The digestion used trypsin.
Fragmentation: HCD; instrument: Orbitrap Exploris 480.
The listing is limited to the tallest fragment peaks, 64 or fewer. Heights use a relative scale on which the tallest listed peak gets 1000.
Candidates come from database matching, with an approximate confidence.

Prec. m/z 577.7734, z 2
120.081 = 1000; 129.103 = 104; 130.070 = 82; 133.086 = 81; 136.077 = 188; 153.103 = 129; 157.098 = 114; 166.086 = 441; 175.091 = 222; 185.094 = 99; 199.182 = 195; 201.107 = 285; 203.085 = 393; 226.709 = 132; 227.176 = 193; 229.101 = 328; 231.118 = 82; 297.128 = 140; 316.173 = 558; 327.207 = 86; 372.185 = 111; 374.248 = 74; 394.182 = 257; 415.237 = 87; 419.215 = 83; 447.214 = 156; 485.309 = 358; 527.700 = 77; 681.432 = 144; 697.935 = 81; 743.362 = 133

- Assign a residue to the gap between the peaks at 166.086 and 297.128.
  The distance between the peaks is 131.042, which fits the residue mass of methionine (M), 131.040.

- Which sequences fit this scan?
  MAIMVQSPMF
ID confidence: near certain, 99%

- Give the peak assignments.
  120.081 (Imm-F), 157.098 (internal-SP-CO), 166.086 (y1), 175.091 (a2), 185.094 (internal-SP), 201.107 (internal-PM-CO), 203.085 (b2), 229.101 (internal-PM), 231.118 (internal-MV), 297.128 (y2), 316.173 (b3), 394.182 (y3), 415.237 (internal-AIMV), 419.215 (a4), 447.214 (b4), 743.362 (b7-H2O)

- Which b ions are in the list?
  b2, b3 and b4.